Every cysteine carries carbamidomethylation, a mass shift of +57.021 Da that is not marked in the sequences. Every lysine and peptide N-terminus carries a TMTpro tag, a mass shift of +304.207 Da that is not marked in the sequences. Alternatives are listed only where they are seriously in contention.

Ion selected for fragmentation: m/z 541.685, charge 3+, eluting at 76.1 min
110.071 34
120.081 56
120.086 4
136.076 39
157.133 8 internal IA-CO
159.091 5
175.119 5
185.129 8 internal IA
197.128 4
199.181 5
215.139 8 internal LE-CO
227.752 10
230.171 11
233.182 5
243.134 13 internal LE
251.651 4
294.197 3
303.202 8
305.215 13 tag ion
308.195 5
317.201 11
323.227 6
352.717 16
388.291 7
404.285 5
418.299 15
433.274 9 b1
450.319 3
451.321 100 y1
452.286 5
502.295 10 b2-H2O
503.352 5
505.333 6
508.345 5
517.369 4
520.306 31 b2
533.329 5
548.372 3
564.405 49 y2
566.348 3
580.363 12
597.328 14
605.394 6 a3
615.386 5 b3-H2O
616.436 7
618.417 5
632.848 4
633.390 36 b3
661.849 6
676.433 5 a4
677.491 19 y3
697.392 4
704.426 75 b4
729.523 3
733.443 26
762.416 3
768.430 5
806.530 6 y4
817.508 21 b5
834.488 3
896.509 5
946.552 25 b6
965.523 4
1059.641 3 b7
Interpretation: QSIALELIK, probability 99%
Mods: only the fixed ones
Elemental formula: C62[13C]14H133N13[15N]4O20
Cleavages seen: 8 of 8
Observed mass: 1622.033 Da
Residues whose order the peaks leave open: none

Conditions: Biological source: Homo sapiens. Conditions of this sample: material: cells. Digestion of the proteins employed trypsin. The spectra were recorded with HCD fragmentation.